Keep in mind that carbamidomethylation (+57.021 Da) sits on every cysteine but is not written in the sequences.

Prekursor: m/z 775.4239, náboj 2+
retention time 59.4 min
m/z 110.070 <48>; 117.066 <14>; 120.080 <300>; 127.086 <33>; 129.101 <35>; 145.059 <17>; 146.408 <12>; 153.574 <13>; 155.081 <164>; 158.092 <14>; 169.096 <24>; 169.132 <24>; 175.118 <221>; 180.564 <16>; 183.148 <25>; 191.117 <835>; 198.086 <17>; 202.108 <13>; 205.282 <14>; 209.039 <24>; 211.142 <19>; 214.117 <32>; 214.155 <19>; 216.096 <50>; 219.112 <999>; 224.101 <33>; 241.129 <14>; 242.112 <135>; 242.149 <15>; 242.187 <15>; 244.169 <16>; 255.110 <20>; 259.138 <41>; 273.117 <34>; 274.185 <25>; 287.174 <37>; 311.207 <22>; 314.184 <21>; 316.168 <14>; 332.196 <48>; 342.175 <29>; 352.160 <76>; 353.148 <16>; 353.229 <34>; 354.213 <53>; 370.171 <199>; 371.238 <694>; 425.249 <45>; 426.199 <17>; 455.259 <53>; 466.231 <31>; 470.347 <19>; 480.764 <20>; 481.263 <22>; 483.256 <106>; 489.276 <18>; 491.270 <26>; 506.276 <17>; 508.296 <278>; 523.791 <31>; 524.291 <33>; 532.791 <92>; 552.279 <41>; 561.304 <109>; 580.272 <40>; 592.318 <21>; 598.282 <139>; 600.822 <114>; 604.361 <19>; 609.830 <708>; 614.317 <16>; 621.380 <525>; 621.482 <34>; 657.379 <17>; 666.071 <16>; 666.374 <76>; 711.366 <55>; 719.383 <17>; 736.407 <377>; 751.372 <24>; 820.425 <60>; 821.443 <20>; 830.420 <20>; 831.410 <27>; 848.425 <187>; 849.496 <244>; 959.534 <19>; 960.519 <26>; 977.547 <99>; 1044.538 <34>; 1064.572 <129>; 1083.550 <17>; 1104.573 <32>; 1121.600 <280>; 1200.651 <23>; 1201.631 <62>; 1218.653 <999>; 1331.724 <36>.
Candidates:
1. AFLPGSQIDLHPVR (confidence 99%)
Elemental formula: C71H112N20O19 | Calculated monoisotopic mass: 1548.8413 Da | Precursor error: -5.2 ppm | Matched intensity: 87% | Cleavages seen: 12 of 13 | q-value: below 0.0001 | Residues the ladder does not order: A1-F2
Peaks accounted for: 219.112 = b2 | 1218.653 = y11 | 191.117 = a2 | 609.830 = y11^2 | 371.238 = y3 | 621.380 = y5 | 736.407 = y6 | 120.080 = F immonium | 1121.600 = y10 | 508.296 = y4 | 849.496 = y7 | 175.118 = y1 | 370.171 = internal PGSQ | 155.081 = internal PG | 598.282 = internal PGSQID | 242.112 = internal PGS | 1064.572 = y9 | 600.822 = y11-H2O^2 | 561.304 = y10^2 | 483.256 = internal PGSQI | 977.547 = y8 | 532.791 = y9^2 | 666.374 = y12^2 | 1201.631 = y11-NH3 | 354.213 = y3-NH3 | 216.096 = internal SQ | 110.070 = H immonium | 332.196 = b3 | 425.249 = y7^2 | 1331.724 = y12 | 273.117 = internal GSQ | 353.229 = y3-H2O | 224.101 = internal PGS-H2O | 524.291 = y9-H2O^2 M+1 | 127.086 = internal PG-CO | 1104.573 = y10-NH3 | 523.791 = y9-H2O^2 | 491.270 = y4-NH3 | 960.519 = y8-NH3 | 274.185 = y2 | 183.148 = internal LP-CO | 1200.651 = y11-H2O | 481.263 = y8-NH3^2 M+1 | 314.184 = b3-H2O | 255.110 = internal GSQ-H2O | 480.764 = y8-NH3^2 | 959.534 = y8-H2O | 211.142 = internal LP | 214.155 = internal QI-CO | 489.276 = y8^2 | 145.059 = internal GS | 198.086 = internal SQ-H2O | 719.383 = y6-NH3 | 242.149 = internal QI | 158.092 = y1-NH3 | 117.066 = internal GS-CO

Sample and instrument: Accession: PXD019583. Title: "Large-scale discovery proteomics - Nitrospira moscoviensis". organism=Nitrospira moscoviensis. The sample: run type: fraction series; strain: M-1; genome: NZ_CP011801.1; material: cells; medium: NOB mineral salts medium with nitrite; setting: membrane bioreactor, steady state; extract: soluble protein fraction, high pH reversed-phase fractionated; fraction: high pH fraction 6. The proteins had been digested by trypsin. Instrument | Q Exactive.